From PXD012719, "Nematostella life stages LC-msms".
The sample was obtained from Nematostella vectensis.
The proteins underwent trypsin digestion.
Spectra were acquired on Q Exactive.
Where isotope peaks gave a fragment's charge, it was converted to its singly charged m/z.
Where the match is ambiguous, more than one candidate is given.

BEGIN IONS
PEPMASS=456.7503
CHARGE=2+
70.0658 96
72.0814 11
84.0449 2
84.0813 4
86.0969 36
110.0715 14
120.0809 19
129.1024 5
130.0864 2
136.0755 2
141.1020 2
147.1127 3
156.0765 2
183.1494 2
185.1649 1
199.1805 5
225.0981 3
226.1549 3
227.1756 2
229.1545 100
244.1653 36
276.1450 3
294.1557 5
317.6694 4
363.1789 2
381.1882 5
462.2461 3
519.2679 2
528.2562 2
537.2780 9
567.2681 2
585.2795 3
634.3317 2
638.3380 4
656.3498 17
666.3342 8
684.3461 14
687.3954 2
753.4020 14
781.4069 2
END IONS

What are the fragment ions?
70.0658 -> immonium P | 72.0814 -> immonium V | 86.0969 -> immonium L/I | 110.0715 -> immonium H | 120.0809 -> immonium F | 129.1024 -> a2 | 225.0981 -> int HS | 229.1545 -> y2 | 276.1450 -> b3-H2O | 294.1557 -> b3 | 363.1789 -> b4-H2O | 381.1882 -> b4 | 462.2461 -> b5-H2O | 519.2679 -> b6-H2O | 537.2780 -> b6 | 656.3498 -> a7 | 666.3342 -> b7-H2O | 684.3461 -> b7

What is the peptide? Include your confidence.
GVHSVGFPL, 99%